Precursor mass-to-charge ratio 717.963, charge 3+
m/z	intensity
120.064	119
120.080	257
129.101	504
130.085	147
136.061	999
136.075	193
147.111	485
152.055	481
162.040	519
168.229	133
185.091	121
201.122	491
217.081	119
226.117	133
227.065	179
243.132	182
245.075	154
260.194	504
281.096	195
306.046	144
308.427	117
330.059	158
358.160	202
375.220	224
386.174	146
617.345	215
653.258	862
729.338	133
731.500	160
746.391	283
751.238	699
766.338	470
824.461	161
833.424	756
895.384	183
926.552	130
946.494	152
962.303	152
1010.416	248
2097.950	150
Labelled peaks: 147.11 y1, 260.19 y2, 375.22 y3, 617.35 y5, 746.39 y6, 833.42 y7, 946.49 y8, 386.17 b3, 962.30 b7, 129.10 y1-H2O, 130.09 y1-NH3, 751.24 b6-H3PO4, 358.16 LED internal
Putative peptide: RNDS[Phospho]S[Phospho]ELEDLSELEDLK, probability 0.99
PTMs: phosphorylation on S4 and phosphorylation on S5; Molecular formula: C81H136N22O42P2; Monoisotopic mass: 2150.8658 Da; Share of listed intensity explained: 38%; From protein: SWI/SNF-related matrix-associated actin-dependent regulator of chromatin subfamily A containing DEAD/H box 1 (Smarcad1, Q04692); Protein positions: 141-157; Taxon: Mus musculus; Observed mass: 2150.867 Da

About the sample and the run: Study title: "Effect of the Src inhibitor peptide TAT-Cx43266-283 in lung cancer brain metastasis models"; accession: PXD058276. Material from Mus musculus was analysed. The sample: extract: phosphopeptides (titanium dioxide enrichment). Proteolysis: trypsin. What were the spectra measured on? Q Exactive.